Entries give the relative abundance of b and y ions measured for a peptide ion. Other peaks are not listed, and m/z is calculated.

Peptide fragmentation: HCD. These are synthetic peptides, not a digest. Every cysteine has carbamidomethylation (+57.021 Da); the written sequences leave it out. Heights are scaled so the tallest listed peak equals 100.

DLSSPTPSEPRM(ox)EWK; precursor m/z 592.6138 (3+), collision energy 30
[
147.113 | 8% "y1"
229.118 | 54% "b2"
316.150 | 12% "b3"
333.192 | 14% "y2"
431.716 | 10% "y6(2+)"
539.753 | 2% "y8(2+)"
588.279 | 100% "y9(2+)"
638.803 | 21% "y10(2+)"
687.330 | 89% "y11(2+)"
730.846 | 39% "y12(2+)"
774.362 | 77% "y13(2+)"
862.424 | 16% "y6"
1078.499 | 4% "y8"
1175.551 | 31% "y9"
1276.599 | 3% "y10"
]

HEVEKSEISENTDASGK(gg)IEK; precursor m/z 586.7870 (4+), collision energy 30
[
147.113 | 18% "y1"
267.109 | 22% "b2"
276.155 | 14% "y2"
312.161 | 2% "b5(2+)"
316.192 | 5% "y4(2+)"
344.703 | 5% "y5(2+)"
355.677 | 2% "b6(2+)"
366.177 | 8% "b3"
388.219 | 23% "y6(2+)"
389.239 | 17% "y3"
420.198 | 11% "b7(2+)"
423.738 | 13% "y7(2+)"
461.884 | 5% "b12(3+)"
476.740 | 25% "b8(2+)"
481.251 | 4% "y8(2+)"
495.220 | 14% "b4"
520.256 | 12% "b9(2+)"
531.775 | 4% "y9(2+)"
552.916 | 3% "b15(3+)"
584.778 | 36% "b10(2+)"
588.796 | 3% "y10(2+)"
623.315 | 9% "b5"
631.377 | 15% "y4"
641.799 | 50% "b11(2+)"
688.399 | 62% "y5"
692.323 | 19% "b12(2+)"
693.346 | 5% "y18(3+)"
696.834 | 3% "y12(2+)"
733.345 | 3% "b19(3+)"
749.836 | 100% "b13(2+)"
775.431 | 96% "y6"
785.355 | 15% "b14(2+)"
839.389 | 7% "b7"
846.468 | 55% "y7"
857.382 | 4% "b16(2+)"
952.473 | 8% "b8"
961.495 | 28% "y8"
1168.548 | 2% "b10"
]

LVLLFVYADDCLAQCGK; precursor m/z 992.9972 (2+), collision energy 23
[
147.113 | 1% "y1"
204.134 | 11% "y2"
213.160 | 12% "b2"
326.244 | 28% "b3"
364.165 | 28% "y3"
439.328 | 21% "b4"
492.223 | 20% "y4"
563.261 | 21% "y5"
586.396 | 34% "b5"
676.345 | 5% "y6"
685.465 | 45% "b6"
700.303 | 1% "y12(2+)"
773.837 | 3% "y13(2+)"
830.379 | 11% "y14(2+)"
836.375 | 8% "y7"
848.528 | 23% "b7"
886.921 | 14% "y15(2+)"
919.565 | 15% "b8"
951.402 | 14% "y8"
1034.592 | 6% "b9"
1066.429 | 43% "y9"
1137.466 | 63% "y10"
1149.619 | 5% "b10"
1300.530 | 100% "y11"
1309.650 | 3% "b11"
1399.598 | 46% "y12"
1422.734 | 8% "b12"
1493.771 | 10% "b13"
1546.667 | 40% "y13"
1621.829 | 9% "b14"
1659.750 | 8% "y14"
1772.835 | 3% "y15"
1781.860 | 4% "b15"
]

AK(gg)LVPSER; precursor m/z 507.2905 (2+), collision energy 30
[
175.119 | 5% "y1"
314.182 | 16% "b2"
391.194 | 3% "y3"
427.266 | 14% "b3"
471.772 | 12% "y7(2+)"
488.246 | 86% "y4"
526.335 | 14% "b4"
587.315 | 39% "y5"
700.399 | 100% "y6"
]

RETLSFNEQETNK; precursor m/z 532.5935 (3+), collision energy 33
[
147.113 | 9% "y1"
261.156 | 15% "y2"
286.151 | 6% "b2"
294.161 | 4% "b5(2+)"
362.203 | 26% "y3"
387.199 | 28% "b3"
489.238 | 7% "b8(2+)"
491.246 | 26% "y4"
500.283 | 49% "b4"
587.315 | 100% "b5"
619.305 | 21% "y5"
734.383 | 42% "b6"
748.347 | 24% "y6"
848.426 | 23% "b7"
862.390 | 26% "y7"
977.469 | 9% "b8"
1009.458 | 1% "y8"
1096.491 | 1% "y9"
]

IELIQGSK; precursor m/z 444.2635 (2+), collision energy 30
[
147.113 | 9% "y1"
234.145 | 5% "y2"
243.134 | 65% "b2"
291.166 | 32% "y3"
356.218 | 11% "b3"
419.225 | 34% "y4"
532.309 | 34% "y5"
645.393 | 100% "y6"
774.436 | 66% "y7"
]

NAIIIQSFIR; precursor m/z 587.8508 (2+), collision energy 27
[
175.119 | 5% "y1"
186.087 | 40% "b2"
288.203 | 3% "y2"
299.171 | 79% "b3"
382.227 | 4% "y6(2+)"
412.255 | 17% "b4"
435.271 | 4% "y3"
438.769 | 2% "y7(2+)"
495.311 | 5% "y8(2+)"
522.303 | 13% "y4"
525.340 | 2% "b5"
650.362 | 28% "y5"
763.446 | 60% "y6"
876.530 | 100% "y7"
989.614 | 27% "y8"
]